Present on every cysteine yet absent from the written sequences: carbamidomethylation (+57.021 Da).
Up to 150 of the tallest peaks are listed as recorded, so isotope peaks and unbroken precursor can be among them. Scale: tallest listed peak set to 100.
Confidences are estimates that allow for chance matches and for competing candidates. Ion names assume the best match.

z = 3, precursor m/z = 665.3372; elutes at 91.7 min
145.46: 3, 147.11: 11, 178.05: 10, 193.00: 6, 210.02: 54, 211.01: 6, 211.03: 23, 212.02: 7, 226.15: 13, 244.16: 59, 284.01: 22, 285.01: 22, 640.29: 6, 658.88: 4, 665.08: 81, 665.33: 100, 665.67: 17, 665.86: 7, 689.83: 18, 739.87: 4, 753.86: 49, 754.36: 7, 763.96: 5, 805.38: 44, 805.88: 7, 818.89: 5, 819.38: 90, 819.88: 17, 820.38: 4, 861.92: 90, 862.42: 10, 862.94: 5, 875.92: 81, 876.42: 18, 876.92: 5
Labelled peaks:
147.11  y1
244.16  y2
640.29  b12(2+)
689.83  b13(2+)
753.86  b14(2+)
819.38  b15(2+)
875.92  b16(2+)
226.15  y2-18
665.33  precursor(3+)
665.67  precursor(3+) isotope
754.36  b14(2+) isotope
819.88  b15(2+) isotope
820.38  b15(2+) 2nd isotope
876.42  b16(2+) isotope
876.92  b16(2+) 2nd isotope
Candidate sequences:
- ARFSSGGEAMREVQMIPK | about even, 45%
- ARFSSGGEAMREVQMLPK | about even, 45%

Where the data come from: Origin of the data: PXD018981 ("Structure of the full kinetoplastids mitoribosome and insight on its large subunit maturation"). Species listed for the study: Leishmania tarentolae and Trypanosoma cruzi cruzi. Cryo-EM study of mitoribosomes purified from the kinetoplastid parasites Leishmania tarentolae and Trypanosoma cruzi. Proteomics of the purified mitoribosome samples identifies their protein composition. The two species are analysed separately, without a treatment comparison. Digested with trypsin. Spectra from Q Exactive.